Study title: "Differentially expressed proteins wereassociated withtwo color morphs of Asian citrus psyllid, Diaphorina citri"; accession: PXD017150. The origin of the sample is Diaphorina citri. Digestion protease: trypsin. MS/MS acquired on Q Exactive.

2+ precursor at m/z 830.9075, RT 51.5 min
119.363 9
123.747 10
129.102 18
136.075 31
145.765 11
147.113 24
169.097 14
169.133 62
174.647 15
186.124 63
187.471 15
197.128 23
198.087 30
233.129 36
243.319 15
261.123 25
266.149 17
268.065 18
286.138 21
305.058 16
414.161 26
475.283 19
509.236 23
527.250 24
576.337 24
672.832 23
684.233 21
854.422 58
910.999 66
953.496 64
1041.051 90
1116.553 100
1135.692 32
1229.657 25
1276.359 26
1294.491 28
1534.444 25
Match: GSATDLYVDYTNITK
Conf.: near certain
Modifications: none
Formula: C73H113N17O27
Calculated mass: 1659.7992 Da
Bond coverage: 8 of 14
Species: Diaphorina citri
Measured neutral mass: 1659.800 Da
Order not shown by the fragments: G1-T4, D9-Y10, N12-T14
Ions assigned:
| m/z | ion |
|---|---|
| 1116.553 | y9 |
| 953.496 | y8 |
| 854.422 | y7 |
| 136.075 | imm Y |
| 198.087 | b3-H2O |
| 414.161 | b5-H2O |
| 1229.657 | y10 |
| 576.337 | y5 |
| 527.250 | b6-H2O |
| 147.113 | y1 |
| 672.832 | y11++ |
| 475.283 | y4 |
| 129.102 | y1-H2O |